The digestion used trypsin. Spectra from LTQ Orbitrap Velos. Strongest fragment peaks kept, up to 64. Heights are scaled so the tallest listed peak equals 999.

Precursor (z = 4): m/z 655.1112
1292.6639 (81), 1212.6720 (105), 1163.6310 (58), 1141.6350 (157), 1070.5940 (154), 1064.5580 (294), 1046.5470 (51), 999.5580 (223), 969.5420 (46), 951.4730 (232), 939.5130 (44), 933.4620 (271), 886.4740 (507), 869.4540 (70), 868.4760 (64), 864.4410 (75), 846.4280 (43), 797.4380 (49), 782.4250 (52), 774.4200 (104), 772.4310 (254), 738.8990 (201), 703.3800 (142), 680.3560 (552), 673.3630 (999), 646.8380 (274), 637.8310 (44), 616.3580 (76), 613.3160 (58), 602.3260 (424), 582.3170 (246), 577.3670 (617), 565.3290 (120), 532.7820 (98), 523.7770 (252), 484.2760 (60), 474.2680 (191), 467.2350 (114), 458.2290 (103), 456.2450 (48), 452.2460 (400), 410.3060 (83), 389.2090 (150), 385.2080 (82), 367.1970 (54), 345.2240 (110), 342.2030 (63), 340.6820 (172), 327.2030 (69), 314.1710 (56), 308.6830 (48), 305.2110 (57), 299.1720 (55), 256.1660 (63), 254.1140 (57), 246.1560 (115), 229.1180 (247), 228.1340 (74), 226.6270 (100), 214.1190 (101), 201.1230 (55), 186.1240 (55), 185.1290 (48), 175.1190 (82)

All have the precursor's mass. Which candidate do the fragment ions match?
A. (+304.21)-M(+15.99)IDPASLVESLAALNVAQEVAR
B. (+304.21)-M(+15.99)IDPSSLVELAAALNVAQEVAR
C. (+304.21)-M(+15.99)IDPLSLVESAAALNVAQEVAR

The answer is B. In terms of matched b and y ions, the counts are 15 for A, 21 for B and 16 for C.

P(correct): 99%
Interpreted peaks: 175.1190 (y1) | 185.1290 (int(LA)) | 186.1240 (int(NV-CO)) | 201.1230 (int(SL)) | 214.1190 (int(NV)) | 228.1340 (int(LN)) | 229.1180 (int(ID)) | 246.1560 (y2) | 256.1660 (int(LAA)) | 299.1720 (int(ALN)) | 305.2110 (cleaved tag) | 314.1710 (int(ELA)) | 327.2030 (int(LNV)) | 342.2030 (int(LVE)) | 345.2240 (y3) | 385.2080 (int(PSSL)) | 452.2460 (b1) | 474.2680 (y4) | 484.2760 (int(PSSLV)) | 565.3290 (b2) | 602.3260 (y5) | 613.3160 (int(PSSLVE)) | 616.3580 (b3-CH4SO) | 673.3630 (y6) | 680.3560 (b3) | 772.4310 (y7) | 846.4280 (b5-H2O) | 864.4410 (b5) | 868.4760 (y8-H2O) | 869.4540 (y8-NH3) | 886.4740 (y8) | 933.4620 (b6-H2O) | 951.4730 (b6) | 969.5420 (y19++) | 999.5580 (y9) | 1046.5470 (b7-H2O) | 1064.5580 (b7) | 1070.5940 (y10) | 1141.6350 (y11) | 1163.6310 (b8) | 1212.6720 (y12) | 1292.6639 (b9)